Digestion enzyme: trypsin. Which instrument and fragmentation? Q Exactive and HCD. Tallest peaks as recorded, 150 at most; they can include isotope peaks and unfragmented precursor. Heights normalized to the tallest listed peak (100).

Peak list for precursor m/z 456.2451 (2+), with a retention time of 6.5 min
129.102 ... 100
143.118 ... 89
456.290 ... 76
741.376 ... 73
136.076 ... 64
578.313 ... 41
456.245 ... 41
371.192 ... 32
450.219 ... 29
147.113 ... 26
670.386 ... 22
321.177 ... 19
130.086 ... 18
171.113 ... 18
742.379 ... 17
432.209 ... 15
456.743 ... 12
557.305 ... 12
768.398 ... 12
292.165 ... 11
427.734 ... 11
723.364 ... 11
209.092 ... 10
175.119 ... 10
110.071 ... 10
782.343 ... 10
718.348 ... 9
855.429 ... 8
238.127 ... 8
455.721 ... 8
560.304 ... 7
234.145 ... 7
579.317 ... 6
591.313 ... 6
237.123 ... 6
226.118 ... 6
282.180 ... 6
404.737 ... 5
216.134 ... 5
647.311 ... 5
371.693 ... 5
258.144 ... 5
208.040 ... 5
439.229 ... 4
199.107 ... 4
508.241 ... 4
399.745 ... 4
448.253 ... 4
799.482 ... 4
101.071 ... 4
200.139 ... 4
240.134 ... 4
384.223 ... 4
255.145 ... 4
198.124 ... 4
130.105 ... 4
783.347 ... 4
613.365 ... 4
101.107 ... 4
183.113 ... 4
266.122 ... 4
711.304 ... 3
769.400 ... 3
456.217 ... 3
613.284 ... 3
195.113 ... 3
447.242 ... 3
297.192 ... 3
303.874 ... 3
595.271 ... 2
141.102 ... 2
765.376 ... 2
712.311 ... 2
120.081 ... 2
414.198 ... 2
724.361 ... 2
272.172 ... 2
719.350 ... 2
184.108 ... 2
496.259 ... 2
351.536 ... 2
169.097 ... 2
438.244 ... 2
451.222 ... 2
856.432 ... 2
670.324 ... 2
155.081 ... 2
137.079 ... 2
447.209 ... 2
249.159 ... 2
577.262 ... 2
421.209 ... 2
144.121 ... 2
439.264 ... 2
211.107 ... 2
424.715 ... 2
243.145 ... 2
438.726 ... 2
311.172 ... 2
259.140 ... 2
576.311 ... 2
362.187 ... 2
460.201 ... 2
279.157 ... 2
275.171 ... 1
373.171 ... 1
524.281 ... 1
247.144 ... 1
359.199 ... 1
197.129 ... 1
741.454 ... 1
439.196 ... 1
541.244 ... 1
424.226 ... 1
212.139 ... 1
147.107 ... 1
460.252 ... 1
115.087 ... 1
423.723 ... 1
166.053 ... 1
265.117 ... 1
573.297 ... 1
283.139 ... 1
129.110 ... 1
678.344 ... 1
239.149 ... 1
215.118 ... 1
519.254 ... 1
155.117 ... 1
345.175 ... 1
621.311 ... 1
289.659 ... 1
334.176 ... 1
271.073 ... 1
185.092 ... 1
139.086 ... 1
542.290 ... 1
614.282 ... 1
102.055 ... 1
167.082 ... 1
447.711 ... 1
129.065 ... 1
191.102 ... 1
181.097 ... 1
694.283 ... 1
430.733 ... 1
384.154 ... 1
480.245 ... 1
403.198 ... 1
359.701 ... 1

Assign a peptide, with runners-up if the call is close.
GLYKESSK
How sure: 0.99

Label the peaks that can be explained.
imm. K 101.107, imm. E 102.055, y1-H2O+ 129.102, y1-NH3+ 130.086, y1-H2O+ isotope 130.105, imm. Y 136.076, imm. Y isotope 137.079, a2+ 143.118, a2+ isotope 144.121, y1+ 147.113, b2+ 171.113, y2-H2O+ 216.134, y2+ 234.145, KE-H2O internal 240.134, KE internal 258.144, y5++ 289.659, YK internal 292.165, y3+ 321.177, b3+ 334.176, KES internal 345.175, y6-H2O++ 362.187, y6++ 371.192, y6++ isotope 371.693, YKE-H2O internal 403.198, YKE internal 421.209, y7++ 427.734, y4-H2O+ 432.209, parent-H2O++ 447.242, y4+ 450.219, y4+ isotope 451.222, parent++ 456.245, parent++ isotope 456.743, YKES internal 508.241, y5-H2O+ 560.304, b5-H2O+ 573.297, y5+ 578.313, y5+ isotope 579.317, b5+ 591.313, b6+ 678.344, y6-H2O+ 723.364, y6-H2O+ isotope 724.361, y6+ 741.376, y6+ isotope 742.379, b7+ 765.376

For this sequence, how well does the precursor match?
The theoretical m/z is 456.2453, which gives an error of -0.4 ppm.

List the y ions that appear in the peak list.
y1, y2, y3, y4, y5, y6 and y7.